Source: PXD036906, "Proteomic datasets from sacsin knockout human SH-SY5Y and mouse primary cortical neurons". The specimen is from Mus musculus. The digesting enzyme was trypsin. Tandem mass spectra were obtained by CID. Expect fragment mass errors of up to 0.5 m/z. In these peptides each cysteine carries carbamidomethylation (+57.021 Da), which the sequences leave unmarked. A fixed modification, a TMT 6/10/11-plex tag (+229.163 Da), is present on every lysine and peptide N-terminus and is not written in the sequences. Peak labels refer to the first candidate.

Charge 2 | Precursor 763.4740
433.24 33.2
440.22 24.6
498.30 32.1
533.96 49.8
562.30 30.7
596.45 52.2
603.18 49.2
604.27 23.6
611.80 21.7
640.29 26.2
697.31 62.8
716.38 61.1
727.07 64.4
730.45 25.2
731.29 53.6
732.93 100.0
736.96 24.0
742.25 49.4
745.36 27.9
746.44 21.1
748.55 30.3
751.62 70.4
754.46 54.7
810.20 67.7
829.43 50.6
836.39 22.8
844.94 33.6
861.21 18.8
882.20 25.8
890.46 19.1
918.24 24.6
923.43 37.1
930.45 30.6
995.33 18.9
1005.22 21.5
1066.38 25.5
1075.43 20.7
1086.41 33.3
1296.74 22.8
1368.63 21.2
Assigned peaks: 433.24 y2 +GK, 697.31 y4 +TY, 810.20 y5 +L, 923.43 y6 +I, 1086.41 y7 +Y, 440.22 b2 +PL, 603.18 b3 +Y, 716.38 b4 +I, 829.43 b5 +L, 930.45 b6 +T, 1075.43 b7-H2O, 754.46 precursor-H2O^2+, 604.27 b3 M+1
Plausible peptides: {"PLYILTYGK": 0.99}
PTMs: only the fixed ones
Formula: C69[13C]8H122N12[15N]2O17
Precursor mass error: +0.9 ppm
Source protein: Disco interacting protein 2 homolog C (Dip2c, E9PWR4)
Protein positions: 346-354
Precursor neutral mass: 1524.933 Da